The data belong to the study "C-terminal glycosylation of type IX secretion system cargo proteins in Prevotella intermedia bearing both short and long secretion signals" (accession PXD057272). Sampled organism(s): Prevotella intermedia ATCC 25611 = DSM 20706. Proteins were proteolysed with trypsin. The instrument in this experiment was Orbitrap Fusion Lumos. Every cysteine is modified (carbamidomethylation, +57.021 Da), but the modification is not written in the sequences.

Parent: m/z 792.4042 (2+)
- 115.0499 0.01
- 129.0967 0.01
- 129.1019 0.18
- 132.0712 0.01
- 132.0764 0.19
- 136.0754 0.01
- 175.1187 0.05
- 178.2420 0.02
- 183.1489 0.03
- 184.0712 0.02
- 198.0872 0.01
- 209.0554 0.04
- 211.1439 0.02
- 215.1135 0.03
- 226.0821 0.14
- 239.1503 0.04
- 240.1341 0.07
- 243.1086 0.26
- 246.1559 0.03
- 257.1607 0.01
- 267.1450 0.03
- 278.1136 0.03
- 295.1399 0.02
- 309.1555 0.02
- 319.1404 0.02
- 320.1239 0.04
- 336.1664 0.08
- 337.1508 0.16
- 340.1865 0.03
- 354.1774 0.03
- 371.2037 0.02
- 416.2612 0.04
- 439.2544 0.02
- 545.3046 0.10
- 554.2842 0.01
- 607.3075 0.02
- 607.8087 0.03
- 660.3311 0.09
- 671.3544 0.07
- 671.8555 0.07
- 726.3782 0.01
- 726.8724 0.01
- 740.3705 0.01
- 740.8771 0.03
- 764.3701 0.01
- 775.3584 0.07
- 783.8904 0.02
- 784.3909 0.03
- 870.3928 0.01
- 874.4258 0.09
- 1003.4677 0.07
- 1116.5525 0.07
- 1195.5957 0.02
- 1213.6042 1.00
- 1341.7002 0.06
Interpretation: NQKPLEVDDEAVAR (confidence 99%)
Formula: C66H110N20O25 | Theoretical neutral mass: 1582.7951 Da | Precursor mass error: -0.8 ppm | Intensity explained: 69% | Protein match: Translation initiation factor IF-2 (infB, A0A2D3LIT6) | Organism: Prevotella intermedia | Observed mass: 1582.794 Da
Fragment matches: {"175.1187": "y1", "183.1489": "internal PL-CO", "211.1439": "internal PL", "215.1135": "a2", "226.0821": "b2-NH3", "243.1086": "b2", "246.1559": "y2", "257.1607": "internal QK", "340.1865": "internal PLE", "354.1774": "b3-NH3", "371.2037": "b3", "416.2612": "y4", "439.2544": "internal PLEV", "545.3046": "y5", "554.2842": "internal PLEVD", "607.3075": "y11++", "660.3311": "y6", "671.3544": "y12++", "671.8555": "y12++ isotope", "726.3782": "y13-H2O++", "726.8724": "y13-NH3++", "775.3584": "y7", "783.8904": "parent-NH3++", "784.3909": "parent-NH3++ isotope", "874.4258": "y8", "1003.4677": "y9", "1116.5525": "y10", "1195.5957": "y11-H2O", "1213.6042": "y11", "1341.7002": "y12"}